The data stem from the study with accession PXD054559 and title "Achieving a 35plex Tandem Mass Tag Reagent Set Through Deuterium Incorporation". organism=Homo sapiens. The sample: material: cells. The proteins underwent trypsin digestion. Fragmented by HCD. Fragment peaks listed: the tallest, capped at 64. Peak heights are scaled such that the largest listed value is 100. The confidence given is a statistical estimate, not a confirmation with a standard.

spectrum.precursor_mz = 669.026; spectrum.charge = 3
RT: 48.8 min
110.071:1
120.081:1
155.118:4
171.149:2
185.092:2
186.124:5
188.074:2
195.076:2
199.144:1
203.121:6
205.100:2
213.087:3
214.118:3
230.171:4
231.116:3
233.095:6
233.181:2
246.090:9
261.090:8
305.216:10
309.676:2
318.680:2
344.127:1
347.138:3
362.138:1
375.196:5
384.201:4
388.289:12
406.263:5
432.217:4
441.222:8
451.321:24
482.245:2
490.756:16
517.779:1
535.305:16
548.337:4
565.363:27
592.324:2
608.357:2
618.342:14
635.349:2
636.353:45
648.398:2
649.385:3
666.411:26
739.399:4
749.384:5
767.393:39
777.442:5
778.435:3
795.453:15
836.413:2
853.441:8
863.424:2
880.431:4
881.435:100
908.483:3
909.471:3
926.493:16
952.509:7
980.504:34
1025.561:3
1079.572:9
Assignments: [(451.32, "y1 +K[TMTpro]"), (565.36, "y2 +N"), (666.41, "y3 +T"), (795.45, "y4 +E"), (926.49, "y5 +M"), (1025.56, "y6 +V"), (406.26, "b1 +[TMTpro]-T"), (535.31, "b2 +E"), (636.35, "b3 +T"), (767.39, "b4 +M"), (881.44, "b5 +N"), (980.50, "b6 +V"), (1079.57, "b7 +V"), (548.34, "y2-NH3"), (648.40, "y3-H2O"), (649.39, "y3-NH3"), (777.44, "y4-H2O"), (908.48, "y5-H2O"), (909.47, "y5-NH3"), (618.34, "b3-H2O"), (749.38, "b4-H2O"), (863.42, "b5-H2O"), (608.36, "a3"), (739.40, "a4"), (853.44, "a5"), (952.51, "a6"), (171.15, "internal VV-CO"), (186.12, "internal NV-CO"), (199.14, "internal VV"), (203.12, "internal VM-CO"), (205.10, "internal TM-CO"), (214.12, "internal NV"), (231.12, "internal VM"), (233.10, "internal TM"), (246.09, "internal MN"), (261.09, "internal ME"), (344.13, "internal ETM-H2O"), (347.14, "internal TMN"), (362.14, "internal ETM"), (305.22, "cleaved tag")]
Possible sequences: {"[TMTpro]-TETMNVVMETNK[TMTpro]": "very strong"}
Modified residues: a TMTpro tag on the N-terminus and a TMTpro tag on K12
Intensity explained: 84%
Backbone bonds with an ion: 11 of 11
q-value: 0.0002
Species: Homo sapiens
Neutral mass: 2004.056 Da
Order not shown by the fragments: none